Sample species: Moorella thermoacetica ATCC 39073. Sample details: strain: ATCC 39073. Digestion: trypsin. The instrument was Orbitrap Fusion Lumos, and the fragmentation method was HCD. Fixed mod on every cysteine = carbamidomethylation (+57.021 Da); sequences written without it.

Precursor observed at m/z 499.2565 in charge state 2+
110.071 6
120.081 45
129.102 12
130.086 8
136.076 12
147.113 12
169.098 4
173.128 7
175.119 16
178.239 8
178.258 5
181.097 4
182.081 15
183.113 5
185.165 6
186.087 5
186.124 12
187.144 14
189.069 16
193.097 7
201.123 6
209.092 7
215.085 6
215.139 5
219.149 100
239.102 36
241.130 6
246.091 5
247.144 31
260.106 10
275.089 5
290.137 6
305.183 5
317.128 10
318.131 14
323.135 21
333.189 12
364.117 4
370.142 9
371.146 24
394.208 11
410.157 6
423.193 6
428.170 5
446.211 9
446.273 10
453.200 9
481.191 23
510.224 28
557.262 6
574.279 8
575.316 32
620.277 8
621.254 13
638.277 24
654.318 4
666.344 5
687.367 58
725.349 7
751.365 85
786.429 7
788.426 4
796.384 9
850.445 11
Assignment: FVLQSM[Oxidation]EK
Confidence in the match: 99%
Could also be: none
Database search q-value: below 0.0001
Precursor neutral mass: 996.498 Da
Stretches of unproven order: M6-E7
Assignments: 120.081 -> immonium F; 129.102 -> y1-H2O; 130.086 -> y1-NH3; 147.113 -> y1; 219.149 -> a2; 247.144 -> b2; 364.117 -> SM[Oxidation]E internal; 423.193 -> y3; 510.224 -> y4; 574.279 -> y5-CH4SO; 575.316 -> b5; 620.277 -> y5-H2O; 621.254 -> y5-NH3; 638.277 -> y5; 687.367 -> y6-CH4SO; 751.365 -> y6; 850.445 -> y7